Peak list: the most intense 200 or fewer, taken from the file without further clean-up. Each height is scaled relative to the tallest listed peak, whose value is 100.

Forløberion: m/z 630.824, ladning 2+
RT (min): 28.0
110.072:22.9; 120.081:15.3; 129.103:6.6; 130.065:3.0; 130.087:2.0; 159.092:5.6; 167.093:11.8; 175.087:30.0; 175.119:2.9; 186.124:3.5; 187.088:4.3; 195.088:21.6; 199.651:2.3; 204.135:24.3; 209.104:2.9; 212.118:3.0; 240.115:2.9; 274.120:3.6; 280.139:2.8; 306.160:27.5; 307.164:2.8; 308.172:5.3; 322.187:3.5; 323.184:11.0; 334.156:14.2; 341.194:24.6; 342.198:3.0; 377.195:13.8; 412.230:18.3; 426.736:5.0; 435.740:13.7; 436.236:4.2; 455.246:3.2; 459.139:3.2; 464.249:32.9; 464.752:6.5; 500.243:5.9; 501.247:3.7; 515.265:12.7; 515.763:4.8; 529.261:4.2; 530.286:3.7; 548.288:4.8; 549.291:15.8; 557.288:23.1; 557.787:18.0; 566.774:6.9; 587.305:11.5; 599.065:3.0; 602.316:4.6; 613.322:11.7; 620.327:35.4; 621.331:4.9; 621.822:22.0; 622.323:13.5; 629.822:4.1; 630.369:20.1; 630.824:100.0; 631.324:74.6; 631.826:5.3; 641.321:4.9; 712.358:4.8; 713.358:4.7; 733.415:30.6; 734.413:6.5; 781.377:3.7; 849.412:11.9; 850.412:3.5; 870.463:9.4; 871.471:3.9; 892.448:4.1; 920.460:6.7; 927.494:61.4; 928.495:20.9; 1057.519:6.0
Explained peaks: y2 +GK = 204.135; y3 +H = 341.194; y4 +A = 412.230; y5 +H = 549.291; y6 +A = 620.327; y7 +L = 733.415; y8 +H = 870.463; y8²⁺ = 435.740; y9 +G = 927.494; y9²⁺ = 464.249; y10²⁺ +W = 557.288; b2 +FW = 334.156; b5 +GHL = 641.321; b6 +A = 712.358; b7 +H = 849.412; b8 +A = 920.460; b9 +H = 1057.519; b9²⁺ = 529.261; y1-H2O = 129.103; y1-NH3 = 130.087; y2-H2O = 186.124; y3-H2O = 323.184; a2 = 306.160; a5 = 613.322; parent-H2O²⁺ = 621.822; parent²⁺ = 630.824; GH-CO internal = 167.093; GH internal = 195.088; AH internal = 209.104; AHA internal = 280.139; GHL internal = 308.172; HLA internal = 322.187; imm H = 110.072; imm F = 120.081; imm W = 159.092; a2 M+1 = 307.164; y3 M+1 = 342.198; y9²⁺ M+1 = 464.752; y10²⁺ M+1 = 557.787; y6 M+1 = 621.331; parent-H2O²⁺ M+1 = 622.323; parent²⁺ M+1 = 631.324; parent²⁺ M+2 = 631.826; y7 M+1 = 734.413; b7 M+1 = 850.412; y8 M+1 = 871.471; y9 M+1 = 928.495
Interpretation: FWGHLAHAHGK
Conf.: 0.99
Other candidates: nothing close
Molecular formula: C60H81N19O12
Theoretical neutral mass: 1259.6312 Da
Explained intensity: 81%
Bonds covered: 9 of 10
From protein: Carbohydrate sulfotransferase 15 (CHST15, Q7LFX5)
Taxon: Homo sapiens
Observed mass: 1259.633 Da

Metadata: The biological source of the sample is Homo sapiens. Fragmentation method: HCD.